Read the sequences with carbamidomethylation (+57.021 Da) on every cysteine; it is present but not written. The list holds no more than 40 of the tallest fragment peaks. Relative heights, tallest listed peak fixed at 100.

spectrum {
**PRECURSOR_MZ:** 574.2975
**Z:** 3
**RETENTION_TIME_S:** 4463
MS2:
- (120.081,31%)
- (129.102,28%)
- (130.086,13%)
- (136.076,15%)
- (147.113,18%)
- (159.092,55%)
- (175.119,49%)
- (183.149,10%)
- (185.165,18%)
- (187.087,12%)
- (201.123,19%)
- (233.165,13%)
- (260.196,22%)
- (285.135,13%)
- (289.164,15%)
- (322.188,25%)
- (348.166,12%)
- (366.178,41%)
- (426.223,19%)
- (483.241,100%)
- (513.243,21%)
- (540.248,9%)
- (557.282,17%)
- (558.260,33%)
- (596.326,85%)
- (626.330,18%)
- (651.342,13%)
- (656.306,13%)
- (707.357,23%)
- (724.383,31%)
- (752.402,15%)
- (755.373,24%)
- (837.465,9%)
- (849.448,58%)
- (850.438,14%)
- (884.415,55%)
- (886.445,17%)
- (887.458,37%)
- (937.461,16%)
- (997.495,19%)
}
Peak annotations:
* 120.08 = immonium F
* 175.12 = y1
* 201.12 = a2
* 285.14 = internal-HF
* 289.16 = y2
* 348.17 = b3-H2O
* 366.18 = b3
* 426.22 = y3
* 483.24 = y4
* 513.24 = b4
* 596.33 = y5
* 626.33 = b5
* 707.36 = y6-NH3
* 724.38 = y6
* 755.37 = b6
* 837.47 = y7
* 884.42 = b7
* 997.50 = b8
Top hit: DLHFLEELQLGHNR
Probability: 0.99
Could also be: none close
Modified residues: none
Formula: C76H117N23O23
Monoisotopic mass: 1719.8693 Da
Intensity explained: 55%
Backbone bonds with an ion: 11 of 13
Organism: Homo sapiens

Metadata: Origin (species): Homo sapiens. Recorded for this sample: material: wound fluid; clinical group: fingertip amputation wound; treatment: silicone finger cap. The digesting enzyme was trypsin. MS/MS acquired on Q Exactive HF.